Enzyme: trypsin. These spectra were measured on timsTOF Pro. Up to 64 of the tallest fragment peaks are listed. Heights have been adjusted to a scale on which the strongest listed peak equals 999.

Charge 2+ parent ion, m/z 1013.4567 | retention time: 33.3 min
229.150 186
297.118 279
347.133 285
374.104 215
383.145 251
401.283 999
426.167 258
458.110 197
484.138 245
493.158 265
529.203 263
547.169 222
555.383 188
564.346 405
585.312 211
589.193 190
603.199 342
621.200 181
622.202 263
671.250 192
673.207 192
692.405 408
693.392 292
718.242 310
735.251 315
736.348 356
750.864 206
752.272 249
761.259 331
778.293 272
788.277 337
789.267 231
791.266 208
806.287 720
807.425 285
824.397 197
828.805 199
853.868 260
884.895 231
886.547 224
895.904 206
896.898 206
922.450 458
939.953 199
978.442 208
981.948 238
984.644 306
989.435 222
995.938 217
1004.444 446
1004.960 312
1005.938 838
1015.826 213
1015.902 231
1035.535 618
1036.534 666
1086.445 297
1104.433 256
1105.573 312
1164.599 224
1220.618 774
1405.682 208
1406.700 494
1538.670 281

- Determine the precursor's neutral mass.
  (m/z − 1.00728) × 2 = 2024.899 Da.

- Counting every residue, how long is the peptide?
  It has 17 residues.

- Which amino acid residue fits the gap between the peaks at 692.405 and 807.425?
  With a residue mass of 115.027, aspartate (D) matches the gap of 115.020.

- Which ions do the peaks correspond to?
  401.283: y3, 493.158: b4, 564.346: y4, 603.199: b5-H2O, 621.200: b5, 692.405: y5, 718.242: b6-NH3, 735.251: b6, 778.293: a7, 788.277: b7-H2O, 789.267: b7-NH3, 806.287: b7, 807.425: y6, 896.898: y15-NH3²⁺, 922.450: y7, 1004.444: prec-H2O²⁺, 1035.535: y8, 1036.534: y8 M+1, 1086.445: b10-H2O, 1104.433: b10, 1220.618: y10, 1405.682: y12

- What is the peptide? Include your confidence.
  ESM[+15.9949]EQNAGQLDDQYIIR
ID confidence: 99%
Alternative assignments: none in contention